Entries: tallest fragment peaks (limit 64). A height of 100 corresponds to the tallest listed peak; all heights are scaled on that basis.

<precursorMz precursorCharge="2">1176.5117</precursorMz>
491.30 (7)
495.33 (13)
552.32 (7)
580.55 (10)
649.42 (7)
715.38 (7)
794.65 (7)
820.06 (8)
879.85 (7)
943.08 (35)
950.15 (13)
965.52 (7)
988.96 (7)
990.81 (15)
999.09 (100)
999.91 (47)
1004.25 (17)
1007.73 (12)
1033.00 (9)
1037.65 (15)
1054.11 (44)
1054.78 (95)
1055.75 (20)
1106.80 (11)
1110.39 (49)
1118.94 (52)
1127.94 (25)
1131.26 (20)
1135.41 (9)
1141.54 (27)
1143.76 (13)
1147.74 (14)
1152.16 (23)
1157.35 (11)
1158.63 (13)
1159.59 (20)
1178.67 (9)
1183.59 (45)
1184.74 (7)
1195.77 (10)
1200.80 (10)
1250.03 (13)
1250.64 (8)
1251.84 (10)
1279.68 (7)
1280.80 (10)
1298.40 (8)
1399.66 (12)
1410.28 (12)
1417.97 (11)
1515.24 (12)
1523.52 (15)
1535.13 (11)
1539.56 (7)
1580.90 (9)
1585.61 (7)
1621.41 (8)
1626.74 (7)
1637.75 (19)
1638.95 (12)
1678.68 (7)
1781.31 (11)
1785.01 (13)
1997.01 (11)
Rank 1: QQVPDFGYS(ph)PVPQNGYSSSSK, probability 99%
Monoisotopic mass: 2351.0107 Da
Bond coverage: 7 of 20
Explained peaks:
* 495.33 = y5
* 950.15 = y18-H3PO4 2+
* 999.09 = y18 2+
* 1054.78 = y10
* 1055.75 = y10 13C
* 1127.94 = prec-H3PO4 2+
* 1200.80 = b11-H3PO4
* 1250.64 = y12
* 1298.40 = b11
* 1399.66 = y13-H2O
* 1523.52 = b13
* 1580.90 = y14
* 1637.75 = y15 or b14
* 1785.01 = y16
* 1997.01 = y18

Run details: The sample material stems from Arabidopsis thaliana. Sample details: strain: Columbia-0; genotype: wild type; time: 10 d growth, 5 min treatment; medium: modified Murashige and Skoog liquid medium with 1% sucrose; extract: soluble fraction, phosphopeptides enriched by TiO2; fraction: SCX fraction 5. The experiment used LTQ Orbitrap as its mass spectrometer. Low-resolution MS/MS; allow 0.5 m/z on fragment masses.